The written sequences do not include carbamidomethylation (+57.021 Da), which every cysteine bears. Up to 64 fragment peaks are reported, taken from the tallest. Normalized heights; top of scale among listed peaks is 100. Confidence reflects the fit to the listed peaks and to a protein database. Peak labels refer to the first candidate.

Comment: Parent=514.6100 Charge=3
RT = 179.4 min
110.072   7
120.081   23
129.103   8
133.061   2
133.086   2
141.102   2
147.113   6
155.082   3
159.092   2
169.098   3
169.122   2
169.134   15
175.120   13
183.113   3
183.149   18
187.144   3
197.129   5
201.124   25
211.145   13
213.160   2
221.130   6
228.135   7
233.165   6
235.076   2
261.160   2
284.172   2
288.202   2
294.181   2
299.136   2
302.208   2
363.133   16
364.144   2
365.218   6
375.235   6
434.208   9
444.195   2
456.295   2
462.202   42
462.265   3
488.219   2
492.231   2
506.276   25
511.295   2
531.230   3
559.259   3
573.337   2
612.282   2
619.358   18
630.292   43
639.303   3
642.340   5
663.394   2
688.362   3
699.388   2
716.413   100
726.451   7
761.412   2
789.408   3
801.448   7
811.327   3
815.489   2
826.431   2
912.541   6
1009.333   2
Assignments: 141.102 = int PA-CO; 169.098 = int PA; 169.134 = int VP-CO; 175.120 = y_1; 183.113 = int SL-H2O; 183.149 = int PL-CO; 197.129 = int VP; 201.124 = int SL; 211.145 = int PL; 228.135 = int QV; 235.076 = b_2; 288.202 = y_2; 294.181 = int PVP; 299.136 = b_3-CH4SO; 363.133 = b_3; 365.218 = int VPAP; 375.235 = y_3; 434.208 = a_4; 444.195 = b_4-H2O; 462.202 = b_4; 506.276 = y_4; 559.259 = b_5; 612.282 = b_6-H2O; 619.358 = y_5; 630.292 = b_6; 699.388 = y_6-NH3; 716.413 = y_6; 815.489 = y_7; 912.541 = y_8
Top candidate: M[Oxidation]SQVPAPVPLMSLR - 0.99
Modified residues: oxidation on M1; Formula: C67H116N18O19S2; Calculated mass: 1540.8106 Da; Matched intensity: 75%; Protein match: Serine/arginine repetitive matrix protein 2 (SRRM2, Q9UQ35); Protein's organism: Homo sapiens; Measured neutral mass: 1540.808 Da

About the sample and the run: The sample was taken from Homo sapiens. Sample details: strain: HEK293T; material: cells; method: Q Exactive, data-dependent MS/MS. The peptides result from digestion with trypsin. Fragment ions were generated by HCD.